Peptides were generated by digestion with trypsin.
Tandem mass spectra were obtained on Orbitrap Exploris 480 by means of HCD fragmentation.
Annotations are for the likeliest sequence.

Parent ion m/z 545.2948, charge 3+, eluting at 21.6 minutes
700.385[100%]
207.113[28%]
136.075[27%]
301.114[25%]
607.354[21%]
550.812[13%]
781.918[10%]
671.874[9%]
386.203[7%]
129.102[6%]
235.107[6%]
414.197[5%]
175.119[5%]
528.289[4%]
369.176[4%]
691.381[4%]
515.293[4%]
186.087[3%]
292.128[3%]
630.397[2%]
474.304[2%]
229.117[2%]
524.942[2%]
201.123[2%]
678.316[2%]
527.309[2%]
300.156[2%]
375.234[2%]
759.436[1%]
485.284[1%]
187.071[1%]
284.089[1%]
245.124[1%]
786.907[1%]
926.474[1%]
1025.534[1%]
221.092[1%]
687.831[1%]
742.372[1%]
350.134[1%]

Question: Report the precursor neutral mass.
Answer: 1632.863 Da, calculated as (m/z − 1.00728) × 3.

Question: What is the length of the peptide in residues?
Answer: Peptide length = 15 residues.

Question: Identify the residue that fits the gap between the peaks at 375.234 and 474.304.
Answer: It works out to 99.070, which fits valine (V) (residue mass 99.068).

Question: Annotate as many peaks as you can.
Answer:
y1	175.119
y3	375.234
y4	474.304
y6	630.397
y7	759.436
y9^2+	515.293
y10^2+	550.812
y11^2+	607.354
y12^2+	671.874
y13^2+	700.385
y14^2+	781.918
b2	235.107
b3	292.128
y2-NH3	245.124
y13-H2O^2+	691.381
a2	207.113
int(AN)	186.087
int(GE)	187.071
int(LS)	201.123
int(YG)	221.092
int(GEL)	300.156
int(YGE)	350.134
immonium Y	136.075

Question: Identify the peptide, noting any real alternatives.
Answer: AYGELANREGVVLSR 99%

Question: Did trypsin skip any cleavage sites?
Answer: 1: after R8.